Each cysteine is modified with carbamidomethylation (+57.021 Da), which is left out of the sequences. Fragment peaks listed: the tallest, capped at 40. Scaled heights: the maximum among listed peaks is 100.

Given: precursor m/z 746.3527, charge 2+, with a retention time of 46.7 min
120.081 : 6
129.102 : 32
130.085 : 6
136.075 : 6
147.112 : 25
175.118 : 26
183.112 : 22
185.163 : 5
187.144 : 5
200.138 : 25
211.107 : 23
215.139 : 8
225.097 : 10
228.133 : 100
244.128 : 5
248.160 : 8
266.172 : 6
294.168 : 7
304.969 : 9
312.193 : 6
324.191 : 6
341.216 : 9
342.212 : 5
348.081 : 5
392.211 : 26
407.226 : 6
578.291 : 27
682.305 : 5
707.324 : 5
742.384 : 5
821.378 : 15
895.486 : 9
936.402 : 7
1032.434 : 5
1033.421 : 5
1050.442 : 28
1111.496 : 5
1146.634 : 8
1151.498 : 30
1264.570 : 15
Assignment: LNLTNDNEWGSTK
Conf.: 99%
Not ruled out: n/a
PTMs: none
Formula: C63H98N18O24
Theoretical neutral mass: 1490.7001 Da
Precursor mass error: -6.2 ppm
Intensity explained: 73%
Backbone bonds with an ion: 10 of 12
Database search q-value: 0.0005
Protein: Wings apart-like protein homolog (Wapl, Q65Z40)
Position in protein: 948-960
Protein's organism: Mus musculus
Observed mass: 1490.691 Da
Order taken from the database: L1-N2, G10-S11
Assigned peaks: 129.102: y1-H2O; 130.085: y1-NH3; 147.112: y1; 187.144: int. LT-CO; 200.138: a2; 211.107: b2-NH3; 215.139: int. LT; 228.133: b2; 248.160: y2; 324.191: b3-NH3; 341.216: b3; 392.211: y4; 578.291: y5; 707.324: y6; 821.378: y7; 936.402: y8; 1032.434: y9-H2O; 1033.421: y9-NH3; 1050.442: y9; 1151.498: y10; 1264.570: y11

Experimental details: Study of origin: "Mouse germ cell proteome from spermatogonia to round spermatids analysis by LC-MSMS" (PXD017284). Taxonomy: Mus musculus. Conditions of this sample: material: male germ cells; fraction: fraction 5. Enzyme: trypsin. Spectra were acquired by HCD fragmentation; the instrument was Q Exactive HF.